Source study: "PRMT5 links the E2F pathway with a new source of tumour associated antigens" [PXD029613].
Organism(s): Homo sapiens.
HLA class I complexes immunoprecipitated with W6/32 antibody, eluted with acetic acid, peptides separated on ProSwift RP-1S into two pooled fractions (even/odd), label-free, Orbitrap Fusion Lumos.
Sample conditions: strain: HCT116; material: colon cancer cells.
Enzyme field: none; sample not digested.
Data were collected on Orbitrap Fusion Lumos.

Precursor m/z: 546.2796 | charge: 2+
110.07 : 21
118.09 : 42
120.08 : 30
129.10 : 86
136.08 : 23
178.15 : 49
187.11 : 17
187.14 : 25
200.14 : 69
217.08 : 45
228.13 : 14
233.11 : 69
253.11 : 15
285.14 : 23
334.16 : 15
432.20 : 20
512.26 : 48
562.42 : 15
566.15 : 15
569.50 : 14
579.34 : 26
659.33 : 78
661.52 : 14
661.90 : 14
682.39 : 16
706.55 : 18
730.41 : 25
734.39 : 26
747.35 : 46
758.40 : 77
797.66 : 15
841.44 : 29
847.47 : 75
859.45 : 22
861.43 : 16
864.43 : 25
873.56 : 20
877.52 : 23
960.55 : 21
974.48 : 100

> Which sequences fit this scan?
1. NLFHFVTDV: 0.99

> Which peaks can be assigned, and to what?
118.09 [y1], 233.11 [y2], 334.16 [y3], 864.43 [y7], 228.13 [b2], 512.26 [b4], 659.33 [b5], 758.40 [b6], 859.45 [b7], 974.48 [b8], 841.44 [b7-H2O], 200.14 [a2], 730.41 [a6], 217.08 [int(TD)], 285.14 [int(FH)], 432.20 [int(FHF)], 110.07 [imm(H)], 120.08 [imm(F)]

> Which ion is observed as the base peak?
The peak at m/z 974.48 belongs to b8, i.e. the first 8 residues (NLFHFVTD), charge 1+.